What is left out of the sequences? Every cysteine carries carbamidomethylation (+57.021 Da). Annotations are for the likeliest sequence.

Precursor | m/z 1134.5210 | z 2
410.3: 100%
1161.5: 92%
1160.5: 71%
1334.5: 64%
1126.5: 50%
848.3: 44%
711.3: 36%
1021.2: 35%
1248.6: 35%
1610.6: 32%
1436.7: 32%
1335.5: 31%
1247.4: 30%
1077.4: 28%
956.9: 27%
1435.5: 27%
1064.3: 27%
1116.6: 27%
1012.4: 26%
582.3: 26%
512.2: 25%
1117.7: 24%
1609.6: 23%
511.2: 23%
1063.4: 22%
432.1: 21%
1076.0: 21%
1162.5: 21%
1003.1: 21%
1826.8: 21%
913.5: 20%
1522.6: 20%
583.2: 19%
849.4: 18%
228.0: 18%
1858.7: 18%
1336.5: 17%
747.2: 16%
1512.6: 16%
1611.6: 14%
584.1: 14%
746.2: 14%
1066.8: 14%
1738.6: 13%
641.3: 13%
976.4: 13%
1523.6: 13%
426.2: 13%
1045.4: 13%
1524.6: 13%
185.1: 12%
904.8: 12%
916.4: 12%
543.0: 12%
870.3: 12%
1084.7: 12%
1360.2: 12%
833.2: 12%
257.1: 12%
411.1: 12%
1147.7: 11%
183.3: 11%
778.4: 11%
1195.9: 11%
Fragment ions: 185.1 -> y1 | 228.0 -> b2 | 410.3 -> y4 | 411.1 -> y4 M+1 | 426.2 -> b4-NH3 | 511.2 -> y5 | 512.2 -> b5-H2O | 582.3 -> y6 | 641.3 -> b6-H2O | 711.3 -> y7 | 746.2 -> b7 | 833.2 -> b8 | 848.3 -> y8 | 849.4 -> y8 M+1 | 913.5 -> y18 2+ | 916.4 -> b9-H2O | 956.9 -> y19 2+ | 976.4 -> y9 | 1021.2 -> b10 or y20 2+ | 1045.4 -> y10-H2O | 1063.4 -> y10 | 1076.0 -> y21-H2O 2+ | 1126.5 -> precursor-NH3 2+ | 1160.5 -> y11 | 1247.4 -> y12 | 1334.5 -> y13 | 1335.5 -> y13 M+1 | 1435.5 -> y14 | 1522.6 -> y15 | 1523.6 -> y15 M+1 | 1609.6 -> y16 | 1738.6 -> y17 | 1858.7 -> b18
Peptide call: VQQSSESSTSSPSQHEATPGAR[+10.0083] (confident)
PTMs: a heavy SILAC label on R22; Formula: C83[13C]6H144N26[15N]4O39; Error: -0.7 ppm; Measured neutral mass: 2267.027 Da; Order taken from the database: V1-Q2, P19-A21

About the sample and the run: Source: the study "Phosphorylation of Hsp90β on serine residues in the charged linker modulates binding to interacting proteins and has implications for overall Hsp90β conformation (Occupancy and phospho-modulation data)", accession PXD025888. Derived from Homo sapiens. The data come from Orbitrap Fusion. Fragments were measured at unit resolution, so match them within 0.5 m/z.